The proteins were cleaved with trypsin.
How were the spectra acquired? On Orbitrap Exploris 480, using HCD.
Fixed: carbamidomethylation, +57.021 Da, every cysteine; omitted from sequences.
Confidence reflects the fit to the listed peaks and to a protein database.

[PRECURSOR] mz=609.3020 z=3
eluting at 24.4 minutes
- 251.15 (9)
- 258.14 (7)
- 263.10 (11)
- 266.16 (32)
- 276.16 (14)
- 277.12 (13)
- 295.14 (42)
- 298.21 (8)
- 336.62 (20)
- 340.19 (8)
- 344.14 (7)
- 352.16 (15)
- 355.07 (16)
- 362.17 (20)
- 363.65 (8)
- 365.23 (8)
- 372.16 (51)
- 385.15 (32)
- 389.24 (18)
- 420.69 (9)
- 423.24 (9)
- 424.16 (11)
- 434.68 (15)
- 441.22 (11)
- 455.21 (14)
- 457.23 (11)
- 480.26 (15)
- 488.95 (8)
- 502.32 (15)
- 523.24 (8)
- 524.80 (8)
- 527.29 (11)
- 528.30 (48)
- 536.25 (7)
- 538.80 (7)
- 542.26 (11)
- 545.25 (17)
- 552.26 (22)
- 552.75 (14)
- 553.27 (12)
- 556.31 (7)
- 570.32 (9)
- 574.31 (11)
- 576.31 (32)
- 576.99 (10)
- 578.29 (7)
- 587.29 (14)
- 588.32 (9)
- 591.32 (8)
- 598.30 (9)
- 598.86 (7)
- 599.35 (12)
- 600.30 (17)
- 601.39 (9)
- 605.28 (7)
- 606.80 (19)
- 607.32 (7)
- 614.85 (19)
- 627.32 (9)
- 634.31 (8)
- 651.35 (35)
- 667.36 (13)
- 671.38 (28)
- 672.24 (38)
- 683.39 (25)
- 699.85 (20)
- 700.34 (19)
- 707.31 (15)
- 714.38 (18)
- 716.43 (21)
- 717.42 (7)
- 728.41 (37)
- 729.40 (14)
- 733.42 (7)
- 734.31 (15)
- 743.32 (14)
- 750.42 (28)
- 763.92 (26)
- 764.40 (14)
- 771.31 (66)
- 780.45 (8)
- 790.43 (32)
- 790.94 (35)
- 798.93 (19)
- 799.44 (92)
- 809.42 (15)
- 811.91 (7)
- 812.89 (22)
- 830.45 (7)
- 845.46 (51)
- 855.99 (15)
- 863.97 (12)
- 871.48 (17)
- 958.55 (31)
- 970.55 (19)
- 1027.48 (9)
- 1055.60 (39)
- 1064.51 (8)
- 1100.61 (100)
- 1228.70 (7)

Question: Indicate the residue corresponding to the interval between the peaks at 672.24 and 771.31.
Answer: The gap is 99.07, which matches valine (V), residue mass 99.07.

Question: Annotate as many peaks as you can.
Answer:
ion	m/z
y2	276.16
y3	389.24
y4	502.32
y5	601.39
y6	716.43
y7	845.46
y7²⁺	423.24
y8	958.55
y9	1055.60
y9²⁺	528.30
b6	672.24
b6²⁺	336.62
b7	771.31
b8²⁺	434.68
y2-H2O	258.14
b7-CH4SO	707.31
PLE internal	340.19
LEDV internal	457.23
PLEDVI internal	667.36

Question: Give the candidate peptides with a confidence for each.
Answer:
- SGM[+15.9949]HQDVPLEDVIIEK	firm
Probably co-isolated: VFDVHKPGPVVVETFR (3+), giving b3 362.17, y5 651.35, y6 750.42, y10 1100.61, y11 1228.70